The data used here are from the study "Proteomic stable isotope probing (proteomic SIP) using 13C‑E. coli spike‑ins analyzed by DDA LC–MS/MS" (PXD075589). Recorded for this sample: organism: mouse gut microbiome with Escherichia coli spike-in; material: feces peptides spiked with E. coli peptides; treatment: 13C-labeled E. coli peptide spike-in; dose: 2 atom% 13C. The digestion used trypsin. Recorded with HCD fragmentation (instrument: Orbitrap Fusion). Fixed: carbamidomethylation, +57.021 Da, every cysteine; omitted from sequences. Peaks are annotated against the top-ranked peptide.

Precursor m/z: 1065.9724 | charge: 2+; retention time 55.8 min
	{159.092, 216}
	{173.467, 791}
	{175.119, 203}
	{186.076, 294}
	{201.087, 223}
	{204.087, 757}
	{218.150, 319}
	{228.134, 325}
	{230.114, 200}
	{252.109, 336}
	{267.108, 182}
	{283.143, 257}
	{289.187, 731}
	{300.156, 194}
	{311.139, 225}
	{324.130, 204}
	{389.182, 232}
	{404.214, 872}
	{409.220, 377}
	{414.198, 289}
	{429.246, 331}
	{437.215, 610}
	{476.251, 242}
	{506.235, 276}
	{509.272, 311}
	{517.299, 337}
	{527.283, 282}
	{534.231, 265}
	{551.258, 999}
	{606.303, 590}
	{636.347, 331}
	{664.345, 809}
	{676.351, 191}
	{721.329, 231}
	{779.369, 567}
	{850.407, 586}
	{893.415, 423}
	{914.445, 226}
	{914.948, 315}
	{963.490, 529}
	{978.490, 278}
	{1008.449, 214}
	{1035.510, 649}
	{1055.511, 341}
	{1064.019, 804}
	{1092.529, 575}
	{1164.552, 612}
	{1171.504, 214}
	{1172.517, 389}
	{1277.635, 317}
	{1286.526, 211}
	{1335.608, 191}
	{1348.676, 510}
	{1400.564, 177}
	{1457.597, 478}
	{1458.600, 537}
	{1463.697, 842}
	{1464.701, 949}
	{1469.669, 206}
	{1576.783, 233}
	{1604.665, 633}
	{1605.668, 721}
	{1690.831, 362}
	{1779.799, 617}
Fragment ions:
175.12 y_1
201.09 b_2
509.27 b_5-H2O
527.28 b_5
606.30 y_5
721.33 y_6
893.42 y_8
1008.45 y_9
1171.50 y_10
1286.53 y_11
1400.56 y_12
1457.60 y_13
1458.60 y_13 iso1
1604.67 y_14
1605.67 y_14 iso1
Sequence: EAINVFGNDYDTADGTCIR - 99%
Modified residues: only the fixed ones; Molecular formula: C89H135N25O34S; Theoretical neutral mass: 2129.9324 Da; Matched intensity: 20%; Bonds covered: 11 of 18; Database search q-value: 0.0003